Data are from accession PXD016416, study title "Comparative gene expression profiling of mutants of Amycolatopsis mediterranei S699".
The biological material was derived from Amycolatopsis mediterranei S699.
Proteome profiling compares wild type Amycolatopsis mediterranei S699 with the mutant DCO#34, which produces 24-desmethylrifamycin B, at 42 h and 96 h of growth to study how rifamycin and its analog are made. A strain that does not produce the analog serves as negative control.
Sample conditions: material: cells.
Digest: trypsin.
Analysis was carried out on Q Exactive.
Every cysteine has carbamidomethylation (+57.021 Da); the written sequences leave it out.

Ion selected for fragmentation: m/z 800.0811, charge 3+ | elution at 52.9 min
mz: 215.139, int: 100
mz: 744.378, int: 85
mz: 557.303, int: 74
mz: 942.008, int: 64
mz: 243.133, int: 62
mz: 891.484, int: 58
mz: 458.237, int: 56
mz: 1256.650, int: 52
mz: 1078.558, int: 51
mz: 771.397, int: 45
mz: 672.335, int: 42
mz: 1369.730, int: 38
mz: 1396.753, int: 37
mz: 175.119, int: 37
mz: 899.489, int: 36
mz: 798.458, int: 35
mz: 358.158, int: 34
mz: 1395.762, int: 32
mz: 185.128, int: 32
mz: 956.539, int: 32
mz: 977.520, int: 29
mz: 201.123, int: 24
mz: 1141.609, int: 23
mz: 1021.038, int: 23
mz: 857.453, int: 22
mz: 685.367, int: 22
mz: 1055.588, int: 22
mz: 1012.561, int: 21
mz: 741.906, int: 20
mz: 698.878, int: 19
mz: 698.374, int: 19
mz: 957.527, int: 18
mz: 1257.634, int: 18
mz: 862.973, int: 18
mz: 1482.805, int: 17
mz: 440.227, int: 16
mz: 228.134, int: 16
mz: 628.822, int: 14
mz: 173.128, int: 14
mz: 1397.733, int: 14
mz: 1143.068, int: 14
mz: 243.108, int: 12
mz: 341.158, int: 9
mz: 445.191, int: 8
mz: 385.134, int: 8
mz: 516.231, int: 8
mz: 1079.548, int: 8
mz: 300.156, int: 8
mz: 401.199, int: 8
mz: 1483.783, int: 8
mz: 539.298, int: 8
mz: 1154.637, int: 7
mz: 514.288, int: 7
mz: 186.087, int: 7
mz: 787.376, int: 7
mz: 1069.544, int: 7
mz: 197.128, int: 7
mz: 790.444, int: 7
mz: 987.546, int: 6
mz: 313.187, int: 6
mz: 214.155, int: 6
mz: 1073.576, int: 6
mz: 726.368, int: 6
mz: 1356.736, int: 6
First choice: LEDSATGELLLDELKVDVPADR
Estimated probability: 0.99
Competing matches: nothing close
Modifications: none
Share of listed intensity explained: 68%
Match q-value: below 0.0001
Precursor neutral mass: 2397.221 Da
Residues the ladder does not order: P19-D21
Fragment matches: y1 at 175.12; y4 at 458.24; y5 at 557.30; y6 at 672.34; y7 at 771.40; y8 at 899.49; y9 at 1012.56; y10 at 1141.61; y11 at 1256.65; y11(2+) at 628.82; y12 at 1369.73; y12(2+) at 685.37; y13 at 1482.81; y13(2+) at 741.91; y14(2+) at 798.46; y15(2+) at 862.97; y16(2+) at 891.48; y17(2+) at 942.01; y18(2+) at 977.52; y19(2+) at 1021.04; y20(2+) at 1078.56; y21(2+) at 1143.07; b2 at 243.13; b3 at 358.16; b4 at 445.19; b5 at 516.23; b12 at 1257.63; y4-H2O at 440.23; y5-H2O at 539.30; y20-H2O(2+) at 1069.54; a2 at 215.14; int VP at 197.13; int GEL at 300.16; int TGEL at 401.20